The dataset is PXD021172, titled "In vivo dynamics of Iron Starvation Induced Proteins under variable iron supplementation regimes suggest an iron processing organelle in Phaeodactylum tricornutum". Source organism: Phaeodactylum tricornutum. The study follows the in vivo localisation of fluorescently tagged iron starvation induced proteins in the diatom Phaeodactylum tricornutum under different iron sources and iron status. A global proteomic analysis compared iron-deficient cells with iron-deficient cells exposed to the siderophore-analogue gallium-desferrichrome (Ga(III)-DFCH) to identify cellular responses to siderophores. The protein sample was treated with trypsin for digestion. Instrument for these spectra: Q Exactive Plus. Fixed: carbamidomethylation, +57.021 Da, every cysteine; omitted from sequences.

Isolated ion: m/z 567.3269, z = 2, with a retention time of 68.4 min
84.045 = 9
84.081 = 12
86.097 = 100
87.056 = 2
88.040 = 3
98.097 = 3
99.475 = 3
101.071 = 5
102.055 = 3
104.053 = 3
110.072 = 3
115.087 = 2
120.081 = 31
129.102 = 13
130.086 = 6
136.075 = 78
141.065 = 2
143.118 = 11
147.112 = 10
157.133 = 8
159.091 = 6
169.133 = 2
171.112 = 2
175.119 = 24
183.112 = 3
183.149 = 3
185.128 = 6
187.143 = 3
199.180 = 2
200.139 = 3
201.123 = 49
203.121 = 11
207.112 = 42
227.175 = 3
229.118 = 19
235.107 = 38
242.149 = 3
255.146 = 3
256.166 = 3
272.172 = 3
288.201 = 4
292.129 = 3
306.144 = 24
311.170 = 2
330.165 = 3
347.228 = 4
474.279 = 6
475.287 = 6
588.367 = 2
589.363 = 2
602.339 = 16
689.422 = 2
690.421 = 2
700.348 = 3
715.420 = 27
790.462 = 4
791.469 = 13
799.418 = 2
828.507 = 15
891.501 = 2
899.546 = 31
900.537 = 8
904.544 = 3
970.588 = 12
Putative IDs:
#1 YAALLQWLR - confident
Modifications: none | Molecular formula: C55H84N14O12 | Monoisotopic mass: 1132.6393 Da | Matched intensity: 63% | Bonds covered: 8 of 8 | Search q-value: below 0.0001 | Protein: SET domain-containing protein (PTTT1_LOCUS53984, A0A8J9TGL5) | Organism: Phaeodactylum tricornutum
Labelled peaks: imm(Q-NH3) (84.045) | imm(L/I) (86.097) | imm(Q) (101.071) | imm(Y) (136.075) | int. AL-CO (157.133) | imm(W) (159.091) | y(1)+ (175.119) | int. AL (185.128) | int. LL-CO (199.180) | a(2)+ (207.112) | int. LL (227.175) | b(2)+ (235.107) | int. LQ (242.149) | int. AAL (256.166) | y(2)+ (288.201) | b(3)+ (306.144) | y(3)+ (474.279) | y(4)+ (602.339) | y(5)+ (715.420) | y(6)+ (828.507) | y(7)+ (899.546) | y(8)+ (970.588)